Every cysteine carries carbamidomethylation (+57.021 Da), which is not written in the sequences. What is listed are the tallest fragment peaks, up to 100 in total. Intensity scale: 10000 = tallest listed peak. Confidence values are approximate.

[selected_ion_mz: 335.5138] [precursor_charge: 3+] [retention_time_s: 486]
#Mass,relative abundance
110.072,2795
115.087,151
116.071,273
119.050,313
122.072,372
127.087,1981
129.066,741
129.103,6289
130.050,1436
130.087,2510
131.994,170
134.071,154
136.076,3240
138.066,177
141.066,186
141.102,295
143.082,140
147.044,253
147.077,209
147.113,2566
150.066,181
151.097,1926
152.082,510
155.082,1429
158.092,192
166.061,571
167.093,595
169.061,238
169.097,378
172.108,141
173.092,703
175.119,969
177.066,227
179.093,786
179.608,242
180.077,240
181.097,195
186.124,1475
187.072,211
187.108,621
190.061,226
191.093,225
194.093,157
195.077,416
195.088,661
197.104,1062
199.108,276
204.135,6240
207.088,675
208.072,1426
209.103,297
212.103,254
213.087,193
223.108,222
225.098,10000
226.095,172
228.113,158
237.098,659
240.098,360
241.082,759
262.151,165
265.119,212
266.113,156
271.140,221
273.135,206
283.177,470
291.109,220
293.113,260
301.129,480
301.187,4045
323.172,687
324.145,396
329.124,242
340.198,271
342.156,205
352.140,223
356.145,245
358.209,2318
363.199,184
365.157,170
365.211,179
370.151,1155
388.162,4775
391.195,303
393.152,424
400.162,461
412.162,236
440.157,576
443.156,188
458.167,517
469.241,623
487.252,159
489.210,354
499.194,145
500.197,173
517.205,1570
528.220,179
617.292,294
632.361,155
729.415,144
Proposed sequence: TAKGEEEIK
Assignment confidence: medium
Not ruled out: -
Measured neutral mass: 1003.520 Da
Matched peaks: 129.103 y1-H2O; 130.087 y1-NH3; 147.113 y1; 151.097 b3^2+; 155.082 b2-H2O; 173.092 b2; 179.608 b4^2+; 283.177 b3-H2O; 301.187 b3; 340.198 b4-H2O; 358.209 b4; 469.241 b5-H2O; 487.252 b5

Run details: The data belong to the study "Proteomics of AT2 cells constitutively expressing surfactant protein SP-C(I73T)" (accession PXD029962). This one is from Mus musculus. Conditions of this sample: strain: C57BL/6J; material: isolated lung alveolar type 2 cells; genotype: Sftpc I73T knock-in (I73T/CreERT). Digestion enzyme: trypsin. Setup: Q Exactive HF, HCD.